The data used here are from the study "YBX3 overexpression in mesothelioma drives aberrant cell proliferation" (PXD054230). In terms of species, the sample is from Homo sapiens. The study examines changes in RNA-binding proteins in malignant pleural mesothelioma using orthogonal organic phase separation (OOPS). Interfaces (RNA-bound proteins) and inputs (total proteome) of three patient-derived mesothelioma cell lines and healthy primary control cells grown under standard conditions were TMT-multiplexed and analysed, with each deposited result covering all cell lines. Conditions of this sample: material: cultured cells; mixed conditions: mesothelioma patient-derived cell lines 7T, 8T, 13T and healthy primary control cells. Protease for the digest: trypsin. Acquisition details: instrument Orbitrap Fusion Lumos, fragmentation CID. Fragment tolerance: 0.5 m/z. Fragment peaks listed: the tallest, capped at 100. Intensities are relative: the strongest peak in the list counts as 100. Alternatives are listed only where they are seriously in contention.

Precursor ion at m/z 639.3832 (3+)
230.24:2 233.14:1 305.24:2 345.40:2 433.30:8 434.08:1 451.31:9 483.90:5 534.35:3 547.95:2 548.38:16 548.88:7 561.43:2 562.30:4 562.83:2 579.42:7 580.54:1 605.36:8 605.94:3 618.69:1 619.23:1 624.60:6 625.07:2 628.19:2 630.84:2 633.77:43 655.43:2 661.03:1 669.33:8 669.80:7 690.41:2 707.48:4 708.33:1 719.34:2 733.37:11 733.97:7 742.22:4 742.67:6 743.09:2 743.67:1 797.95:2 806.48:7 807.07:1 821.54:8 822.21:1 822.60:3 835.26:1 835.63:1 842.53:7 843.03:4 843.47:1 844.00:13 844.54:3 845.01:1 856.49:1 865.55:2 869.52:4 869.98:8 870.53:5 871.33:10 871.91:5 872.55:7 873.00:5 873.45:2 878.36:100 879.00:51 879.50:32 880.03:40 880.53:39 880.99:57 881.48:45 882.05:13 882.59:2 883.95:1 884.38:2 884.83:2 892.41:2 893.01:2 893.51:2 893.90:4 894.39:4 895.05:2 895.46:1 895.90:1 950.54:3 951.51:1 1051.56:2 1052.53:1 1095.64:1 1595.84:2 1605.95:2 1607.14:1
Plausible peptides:
#1 [+304.2071]-QK[+304.2071]TENQQK[+304.2071]	0.99
Molecular formula: C64[13C]21H145N17[15N]6O25 | Theoretical neutral mass: 1915.1309 Da | Precursor error: -1.6 ppm | Backbone bonds with an ion: 6 of 7 | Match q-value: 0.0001 | Protein match: Bifunctional 3'-phosphoadenosine 5'-phosphosulfate synthase 2 (PAPSS2, O95340)
Ions assigned:
mz,ion
451.31,y1
579.42,y2
707.48,y3
821.54,y4
950.54,y5
742.67,y7++
483.90,b3++
548.38,b4++
605.36,b5++
669.33,b6++
562.30,y2-NH3
690.41,y3-NH3
733.37,b7++ or y7-H2O++
633.77,parent-H2O+++
580.54,y2 iso1
708.33,y3 iso1
951.51,y5 iso1